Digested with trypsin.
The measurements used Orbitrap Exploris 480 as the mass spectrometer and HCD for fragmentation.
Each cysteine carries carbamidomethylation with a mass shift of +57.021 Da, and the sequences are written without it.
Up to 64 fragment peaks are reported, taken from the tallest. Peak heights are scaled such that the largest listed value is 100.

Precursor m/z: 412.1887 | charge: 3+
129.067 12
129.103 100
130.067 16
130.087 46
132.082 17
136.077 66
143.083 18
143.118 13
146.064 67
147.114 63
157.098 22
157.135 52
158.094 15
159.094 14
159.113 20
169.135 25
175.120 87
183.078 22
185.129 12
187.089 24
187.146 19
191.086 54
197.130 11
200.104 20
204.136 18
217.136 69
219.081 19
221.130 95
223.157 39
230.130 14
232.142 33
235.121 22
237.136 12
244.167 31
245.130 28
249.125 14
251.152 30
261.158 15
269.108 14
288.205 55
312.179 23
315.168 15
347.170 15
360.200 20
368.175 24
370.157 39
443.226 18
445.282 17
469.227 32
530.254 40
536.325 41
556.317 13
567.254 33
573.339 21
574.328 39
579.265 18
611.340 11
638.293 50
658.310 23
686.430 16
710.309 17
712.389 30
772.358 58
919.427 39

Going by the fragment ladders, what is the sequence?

The precursor sits at m/z 412.1887 with charge 3+, so the neutral mass is 1233.544 Da.

y ladder as read from the C-terminus, with water plus a proton (19.018) as the base:
y1 175.120: +156.102 = R
y2 312.179: +137.059 = H
y3 443.226: +131.047 = M
y4 530.254: +87.028 = S
y5 658.310: +128.056 = Q
y6 772.358: +114.048 = N
y7 919.427: +147.069 = F
The gap from the last y ion to the whole peptide (MH+) is 315.12, which corresponds to a gap, perhaps E + W

These singly charged ions give only part of the sequence: <315.12>FNQSMHR.

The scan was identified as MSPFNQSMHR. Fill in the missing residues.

Gap 315.12 -> MSP (315.125)
The whole peptide comes to 1233.538 Da, against 1233.544 measured.

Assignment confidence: firm, 99%
Ion assignments:
ion	m/z
y1-NH3	158.094
y1	175.120
a2	191.086
b2	219.081
y2	312.179
y3	443.226
y4	530.254
y5	658.310
y6	772.358
y7	919.427